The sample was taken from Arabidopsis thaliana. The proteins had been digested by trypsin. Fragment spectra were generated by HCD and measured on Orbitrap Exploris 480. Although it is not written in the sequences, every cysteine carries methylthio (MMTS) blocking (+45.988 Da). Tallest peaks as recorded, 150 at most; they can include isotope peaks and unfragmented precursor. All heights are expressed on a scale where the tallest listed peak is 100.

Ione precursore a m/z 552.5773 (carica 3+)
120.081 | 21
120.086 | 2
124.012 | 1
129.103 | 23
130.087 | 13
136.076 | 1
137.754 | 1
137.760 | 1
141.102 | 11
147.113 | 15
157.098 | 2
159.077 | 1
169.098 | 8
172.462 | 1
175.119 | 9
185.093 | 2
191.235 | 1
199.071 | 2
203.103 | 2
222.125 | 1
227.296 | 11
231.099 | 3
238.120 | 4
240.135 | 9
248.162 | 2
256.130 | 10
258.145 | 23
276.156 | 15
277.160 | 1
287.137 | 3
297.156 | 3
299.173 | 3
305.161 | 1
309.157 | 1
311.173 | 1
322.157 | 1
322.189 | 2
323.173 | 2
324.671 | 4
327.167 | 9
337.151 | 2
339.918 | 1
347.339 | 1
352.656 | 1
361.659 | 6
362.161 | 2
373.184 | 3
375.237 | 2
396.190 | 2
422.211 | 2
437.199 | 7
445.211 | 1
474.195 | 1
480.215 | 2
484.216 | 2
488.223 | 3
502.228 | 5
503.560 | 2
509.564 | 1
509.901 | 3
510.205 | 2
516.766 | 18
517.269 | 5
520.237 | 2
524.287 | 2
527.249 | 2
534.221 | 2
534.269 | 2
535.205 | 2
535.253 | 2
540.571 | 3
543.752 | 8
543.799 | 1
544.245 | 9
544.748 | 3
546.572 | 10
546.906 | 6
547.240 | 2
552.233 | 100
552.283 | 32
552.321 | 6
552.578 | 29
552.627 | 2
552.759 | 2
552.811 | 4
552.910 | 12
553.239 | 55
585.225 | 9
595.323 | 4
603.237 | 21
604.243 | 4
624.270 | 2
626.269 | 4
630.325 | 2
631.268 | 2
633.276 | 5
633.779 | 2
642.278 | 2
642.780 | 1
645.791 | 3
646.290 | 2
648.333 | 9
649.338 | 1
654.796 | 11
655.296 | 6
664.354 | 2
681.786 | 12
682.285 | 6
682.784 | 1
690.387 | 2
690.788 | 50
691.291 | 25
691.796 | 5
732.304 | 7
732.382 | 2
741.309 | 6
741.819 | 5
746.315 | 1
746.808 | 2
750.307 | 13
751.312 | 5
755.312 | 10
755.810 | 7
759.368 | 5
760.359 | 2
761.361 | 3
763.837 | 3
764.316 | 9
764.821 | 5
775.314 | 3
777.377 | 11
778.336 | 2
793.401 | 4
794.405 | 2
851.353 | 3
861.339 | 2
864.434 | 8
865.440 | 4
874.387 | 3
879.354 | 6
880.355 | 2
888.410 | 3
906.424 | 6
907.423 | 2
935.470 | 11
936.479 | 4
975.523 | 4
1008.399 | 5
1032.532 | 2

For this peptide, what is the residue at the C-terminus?
K, that is, lysine.

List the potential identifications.
- ESRDDFEETRDEK (almost certain, 99%)

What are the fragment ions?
[(147.113, "y1+ +K"), (276.156, "y2+ +E"), (648.333, "y5+ +TRD"), (324.671, "y5++"), (777.377, "y6+ +E"), (906.424, "y7+ +E"), (527.249, "y8++ +F"), (642.278, "y10++ +DD"), (763.837, "y12++ +SR"), (509.564, "y12+++"), (373.184, "b3+ +ESR"), (603.237, "b5+ +DD"), (750.307, "b6+ +F"), (879.354, "b7+ +E"), (1008.399, "b8+ +E"), (633.276, "b10++ +TR"), (690.788, "b11++ +D"), (755.312, "b12++ +E"), (129.103, "y1-H2O+"), (130.087, "y1-NH3+"), (258.145, "y2-H2O+"), (630.325, "y5-H2O+"), (759.368, "y6-H2O+"), (760.359, "y6-NH3+"), (888.410, "y7-H2O+"), (199.071, "b2-H2O+"), (585.225, "b5-H2O+"), (732.304, "b6-H2O+"), (861.339, "b7-H2O+"), (624.270, "b10-H2O++"), (681.786, "b11-H2O++"), (746.315, "b12-H2O++"), (746.808, "b12-NH3++"), (851.353, "a7+"), (546.572, "parent-H2O+++"), (552.578, "parent+++"), (203.103, "int. ET-CO"), (231.099, "int. ET"), (474.195, "int. SRDD"), (502.228, "int. ETRD"), (120.081, "imm. F"), (277.160, "y2+ isotope"), (546.906, "parent-H2O+++ isotope"), (547.240, "parent-H2O+++ 2nd isotope"), (604.243, "b5+ isotope"), (633.779, "b10++ isotope"), (642.780, "y10++ isotope"), (649.338, "y5+ isotope"), (682.285, "b11-H2O++ isotope"), (682.784, "b11-H2O++ 2nd isotope"), (691.291, "b11++ isotope"), (691.796, "b11++ 2nd isotope"), (751.312, "b6+ isotope"), (755.810, "b12++ isotope"), (880.355, "b7+ isotope"), (907.423, "y7+ isotope")]